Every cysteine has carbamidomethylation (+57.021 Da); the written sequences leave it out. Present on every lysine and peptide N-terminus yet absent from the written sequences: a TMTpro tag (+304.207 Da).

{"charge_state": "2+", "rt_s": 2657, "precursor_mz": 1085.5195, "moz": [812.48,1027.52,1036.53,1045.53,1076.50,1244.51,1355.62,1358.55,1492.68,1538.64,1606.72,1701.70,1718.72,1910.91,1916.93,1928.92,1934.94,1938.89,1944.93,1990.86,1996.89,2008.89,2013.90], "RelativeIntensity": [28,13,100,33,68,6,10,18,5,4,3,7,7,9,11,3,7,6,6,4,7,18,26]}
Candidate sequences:
* MQNHGY(ph)ENPTYK (prob. 0.90)
Mods: phosphorylation on Y6
Mass error: +1.5 ppm
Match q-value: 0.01
Source protein: Amyloid beta precursor like protein 2 (APLP2, Q06481)
Position in protein: 745-756
Organism: Homo sapiens
Neutral mass: 2169.024 Da
Order taken from the database: M1-Q2, G5-E7, P9-K12
Annotated peaks: 1036.53 -> precursor-98^2, 1076.50 -> precursor-18^2, 812.48 -> y4, 1358.55 -> b8, 1355.62 -> y8, 1701.70 -> b11-18, 1244.51 -> b7, 1492.68 -> y9, 1538.64 -> b10-18, 1606.72 -> y10

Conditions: Species: Homo sapiens. Sample details: strain: Cuto28 (ROS1 fusion lung adenocarcinoma cell line); material: cells. Enzymatic digestion was performed using trypsin. The spectra were recorded on Q Exactive.